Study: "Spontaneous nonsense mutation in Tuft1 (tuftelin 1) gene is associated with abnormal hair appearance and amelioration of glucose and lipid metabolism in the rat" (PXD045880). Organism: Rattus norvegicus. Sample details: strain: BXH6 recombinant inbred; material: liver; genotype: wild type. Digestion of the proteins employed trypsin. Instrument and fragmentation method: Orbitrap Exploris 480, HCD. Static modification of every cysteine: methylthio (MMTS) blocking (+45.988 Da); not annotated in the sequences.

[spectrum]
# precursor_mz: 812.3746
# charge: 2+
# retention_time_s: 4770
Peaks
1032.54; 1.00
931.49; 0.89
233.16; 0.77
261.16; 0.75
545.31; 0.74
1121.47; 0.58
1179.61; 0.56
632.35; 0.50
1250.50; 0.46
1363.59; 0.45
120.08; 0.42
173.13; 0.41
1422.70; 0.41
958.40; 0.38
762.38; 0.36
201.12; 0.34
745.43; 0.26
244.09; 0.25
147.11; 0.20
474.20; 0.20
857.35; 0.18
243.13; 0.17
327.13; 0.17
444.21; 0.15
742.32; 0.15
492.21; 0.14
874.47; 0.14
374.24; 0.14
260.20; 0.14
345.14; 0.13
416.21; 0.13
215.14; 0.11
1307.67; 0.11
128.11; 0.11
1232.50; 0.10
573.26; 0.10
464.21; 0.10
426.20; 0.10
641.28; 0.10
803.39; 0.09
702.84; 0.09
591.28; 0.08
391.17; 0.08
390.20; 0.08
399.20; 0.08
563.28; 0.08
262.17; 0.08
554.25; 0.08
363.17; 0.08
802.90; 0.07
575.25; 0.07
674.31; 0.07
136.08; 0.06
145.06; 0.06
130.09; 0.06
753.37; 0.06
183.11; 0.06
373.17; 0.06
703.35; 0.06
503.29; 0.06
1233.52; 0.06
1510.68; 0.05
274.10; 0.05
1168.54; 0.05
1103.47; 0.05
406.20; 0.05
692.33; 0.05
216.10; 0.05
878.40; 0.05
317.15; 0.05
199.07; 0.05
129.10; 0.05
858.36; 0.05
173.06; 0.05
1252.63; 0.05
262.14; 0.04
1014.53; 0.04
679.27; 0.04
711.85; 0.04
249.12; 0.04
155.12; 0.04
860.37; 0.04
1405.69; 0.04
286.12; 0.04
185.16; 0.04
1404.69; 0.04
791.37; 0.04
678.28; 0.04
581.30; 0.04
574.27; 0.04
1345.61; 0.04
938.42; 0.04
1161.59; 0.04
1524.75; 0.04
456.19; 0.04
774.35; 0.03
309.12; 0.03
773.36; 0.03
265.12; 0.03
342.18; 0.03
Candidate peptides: {"LFLEYTDTSYEDK": 0.99}
PTMs: none
Molecular formula: C74H106N14O27
Monoisotopic mass: 1622.7352 Da
Share of listed intensity explained: 33%
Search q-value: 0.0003
Residues the ladder does not order: L1-F2, Y10-E11
Interpreted peaks:
a2	233.16
b2	261.16
y9	1121.47
y10	1250.50
y11	1363.59
Imm-F	120.08
y8	958.40
y1	147.11
y7	857.35
y6	742.32
b3	374.24
y10-H2O	1232.50
y5	641.28
internal-FLE	390.20
y4	554.25
Imm-Y	136.08
y1-NH3	130.09
y3-H2O	373.17
b4	503.29
internal-LEY	406.20
y1-H2O	129.10
y2	262.14